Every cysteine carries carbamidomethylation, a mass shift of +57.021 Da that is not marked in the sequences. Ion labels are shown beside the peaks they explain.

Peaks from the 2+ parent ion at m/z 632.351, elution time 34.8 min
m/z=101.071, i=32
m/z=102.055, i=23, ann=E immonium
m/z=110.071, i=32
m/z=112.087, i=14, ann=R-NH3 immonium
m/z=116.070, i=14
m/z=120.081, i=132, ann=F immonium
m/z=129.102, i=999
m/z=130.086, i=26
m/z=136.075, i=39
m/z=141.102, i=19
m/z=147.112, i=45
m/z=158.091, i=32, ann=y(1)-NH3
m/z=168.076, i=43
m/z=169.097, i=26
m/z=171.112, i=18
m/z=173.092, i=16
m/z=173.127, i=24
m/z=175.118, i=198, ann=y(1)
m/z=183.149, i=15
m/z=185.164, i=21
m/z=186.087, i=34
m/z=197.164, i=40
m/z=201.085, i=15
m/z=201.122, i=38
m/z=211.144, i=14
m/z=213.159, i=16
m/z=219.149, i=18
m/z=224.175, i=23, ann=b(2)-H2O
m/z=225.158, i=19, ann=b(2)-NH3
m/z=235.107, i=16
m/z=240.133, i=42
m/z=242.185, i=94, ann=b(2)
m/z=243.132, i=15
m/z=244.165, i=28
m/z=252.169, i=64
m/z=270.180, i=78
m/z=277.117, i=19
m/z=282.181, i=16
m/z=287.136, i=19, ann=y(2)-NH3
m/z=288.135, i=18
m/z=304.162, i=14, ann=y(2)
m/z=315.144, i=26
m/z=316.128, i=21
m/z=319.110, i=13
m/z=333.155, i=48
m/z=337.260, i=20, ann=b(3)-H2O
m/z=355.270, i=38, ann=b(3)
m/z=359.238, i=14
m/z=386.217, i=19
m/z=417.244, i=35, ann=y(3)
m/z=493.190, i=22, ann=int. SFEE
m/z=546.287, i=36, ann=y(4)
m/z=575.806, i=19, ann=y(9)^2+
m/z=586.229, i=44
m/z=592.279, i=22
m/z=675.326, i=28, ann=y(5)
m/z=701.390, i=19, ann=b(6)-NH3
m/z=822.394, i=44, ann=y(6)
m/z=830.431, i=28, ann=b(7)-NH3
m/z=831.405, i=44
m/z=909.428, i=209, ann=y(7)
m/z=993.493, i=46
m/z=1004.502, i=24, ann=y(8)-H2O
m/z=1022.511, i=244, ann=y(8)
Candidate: LKLSFEEIER
Estimated confidence: 0.99
Calculated mass: 1262.6871 Da | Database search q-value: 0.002 | Protein: Nexilin (Nexn, Q7TPW1) | Protein positions: 241-250 | Precursor neutral mass: 1262.687 Da | Order not fixed by the main ion series: none

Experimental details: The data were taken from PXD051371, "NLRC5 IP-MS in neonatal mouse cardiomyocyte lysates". Source species: Mus musculus. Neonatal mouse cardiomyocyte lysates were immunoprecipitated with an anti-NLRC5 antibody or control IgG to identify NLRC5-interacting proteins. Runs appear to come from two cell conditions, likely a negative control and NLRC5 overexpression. Protease: trypsin. Instrument and fragmentation method: Q Exactive HF, HCD.